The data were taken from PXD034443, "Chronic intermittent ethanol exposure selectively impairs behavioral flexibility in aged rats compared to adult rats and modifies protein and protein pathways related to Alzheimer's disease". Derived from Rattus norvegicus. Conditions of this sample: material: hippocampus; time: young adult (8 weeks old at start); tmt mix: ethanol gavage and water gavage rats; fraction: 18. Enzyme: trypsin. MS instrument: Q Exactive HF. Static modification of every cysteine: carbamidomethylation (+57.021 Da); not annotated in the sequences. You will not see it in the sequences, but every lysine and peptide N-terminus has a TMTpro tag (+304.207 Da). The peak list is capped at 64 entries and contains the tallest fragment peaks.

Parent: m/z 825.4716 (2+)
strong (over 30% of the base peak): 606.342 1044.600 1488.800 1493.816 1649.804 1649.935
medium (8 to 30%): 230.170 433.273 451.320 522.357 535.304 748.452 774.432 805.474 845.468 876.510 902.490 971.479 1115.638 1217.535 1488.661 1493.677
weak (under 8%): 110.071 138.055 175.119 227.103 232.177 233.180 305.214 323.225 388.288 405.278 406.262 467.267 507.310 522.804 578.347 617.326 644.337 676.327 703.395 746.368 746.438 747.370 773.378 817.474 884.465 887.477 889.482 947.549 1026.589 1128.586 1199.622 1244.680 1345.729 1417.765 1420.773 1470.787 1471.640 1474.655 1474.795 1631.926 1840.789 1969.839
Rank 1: TEAPAAGPEAK
Estimated confidence: 99%
Chemical formula: C60[13C]14H122N14[15N]4O23
Error: +0.3 ppm
Explained intensity: 55%
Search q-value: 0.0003
Protein's organism: Rattus norvegicus
Measured neutral mass: 1648.929 Da
Order not shown by the fragments: P8-E9
Fragment matches:
305.214 intact tag
406.262 b1
451.320 y1
507.310 a2
522.357 y2
522.804 y8 2+
535.304 b2
578.347 a3
606.342 b3
703.395 b4
746.438 a5
748.452 y4
774.432 b5
805.474 y5
817.474 a6
845.468 b6
876.510 y6
902.490 b7
947.549 y7
1026.589 y8-H2O
1044.600 y8
1115.638 y9
1128.586 b9
1199.622 b10
1244.680 y10
1649.935 prec